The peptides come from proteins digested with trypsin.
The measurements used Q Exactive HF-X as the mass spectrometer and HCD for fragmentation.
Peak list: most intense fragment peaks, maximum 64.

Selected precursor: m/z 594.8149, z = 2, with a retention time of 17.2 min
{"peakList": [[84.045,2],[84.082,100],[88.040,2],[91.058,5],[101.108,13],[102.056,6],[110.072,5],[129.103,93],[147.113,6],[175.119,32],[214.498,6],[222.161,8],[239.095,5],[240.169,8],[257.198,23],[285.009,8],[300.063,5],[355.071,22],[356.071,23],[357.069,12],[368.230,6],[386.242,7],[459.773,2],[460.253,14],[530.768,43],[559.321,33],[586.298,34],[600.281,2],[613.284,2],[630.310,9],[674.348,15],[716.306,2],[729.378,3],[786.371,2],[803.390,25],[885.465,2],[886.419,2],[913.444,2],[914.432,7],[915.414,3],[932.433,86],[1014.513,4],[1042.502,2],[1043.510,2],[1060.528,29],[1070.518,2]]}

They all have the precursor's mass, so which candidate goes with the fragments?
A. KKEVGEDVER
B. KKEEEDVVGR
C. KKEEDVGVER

KKEEDVGVER, listed as C. Matched b and y ions: 9 for A, 9 for B and 14 for C.

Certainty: near certain
Marked peaks: [(175.119, "y1"), (460.253, "y4"), (559.321, "y5"), (674.348, "y6"), (803.390, "y7"), (932.433, "y8"), (1060.528, "y9"), (530.768, "y9(2+)"), (257.198, "b2"), (386.242, "b3"), (630.310, "b5"), (729.378, "b6"), (885.465, "b8"), (1014.513, "b9"), (786.371, "y7-17"), (915.414, "y8-17"), (1043.510, "y9-17"), (240.169, "b2-17"), (368.230, "b3-18"), (613.284, "b5-17"), (101.108, "a1"), (586.298, "prec-17(2+)"), (84.045, "imm. E-18"), (84.082, "imm. K-17"), (88.040, "imm. D"), (102.056, "imm. E")]